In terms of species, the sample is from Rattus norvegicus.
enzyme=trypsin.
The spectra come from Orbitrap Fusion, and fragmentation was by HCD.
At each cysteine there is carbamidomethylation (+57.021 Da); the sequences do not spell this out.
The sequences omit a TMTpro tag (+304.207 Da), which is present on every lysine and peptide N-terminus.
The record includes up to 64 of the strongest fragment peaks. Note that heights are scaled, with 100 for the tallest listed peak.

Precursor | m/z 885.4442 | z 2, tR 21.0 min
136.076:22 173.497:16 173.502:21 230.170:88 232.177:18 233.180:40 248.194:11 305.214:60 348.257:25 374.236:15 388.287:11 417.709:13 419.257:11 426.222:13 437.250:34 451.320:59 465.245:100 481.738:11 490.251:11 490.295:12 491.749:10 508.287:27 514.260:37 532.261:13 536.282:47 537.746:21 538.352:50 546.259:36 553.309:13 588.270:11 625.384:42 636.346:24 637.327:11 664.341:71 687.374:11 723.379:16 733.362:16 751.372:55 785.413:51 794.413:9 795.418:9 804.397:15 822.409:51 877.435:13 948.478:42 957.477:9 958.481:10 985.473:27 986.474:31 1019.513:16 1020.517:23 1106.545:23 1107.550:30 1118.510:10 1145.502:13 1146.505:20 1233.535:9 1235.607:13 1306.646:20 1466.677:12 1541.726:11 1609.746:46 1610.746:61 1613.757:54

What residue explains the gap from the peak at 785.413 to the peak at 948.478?
The match is tyrosine (Y): gap 163.065, residue mass 163.063.

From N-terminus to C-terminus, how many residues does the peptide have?
The peptide is 10 residues long.

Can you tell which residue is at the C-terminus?
The residue is lysine (K).

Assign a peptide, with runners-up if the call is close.
CAQSAYCSSK - very strong, 99%

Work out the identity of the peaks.
Imm-Y (136.076); intact tag (305.214); a1+ (437.250); y1+ (451.320); b1+ (465.245); a2+ (508.287); b2+ (536.282); y2+ (538.352); y3+ (625.384); a3+ (636.346); b3+ (664.341); a4+ (723.379); b4-H2O+ (733.362); b4+ (751.372); y4+ (785.413); a5+ (794.413); b5-H2O+ (804.397); b5+ (822.409); y5+ (948.478); a6+ (957.477); a6+ isotope (958.481); b6+ (985.473); b6+ isotope (986.474); y6+ (1019.513); y7+ (1106.545); y7+ isotope (1107.550); b7+ (1145.502)

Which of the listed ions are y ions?
y1, y2, y3, y4, y5, y6 and y7.

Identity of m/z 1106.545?
m/z 1106.545 is assigned as y7+, that is, the last 7 residues (SAYCSSK), charge 1+.

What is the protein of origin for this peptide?
Myotubularin-related protein 9 (Mtmr9, A6K6G4), residues 380 to 389.

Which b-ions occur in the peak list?
b1, b2, b3, b4, b5, b6 and b7.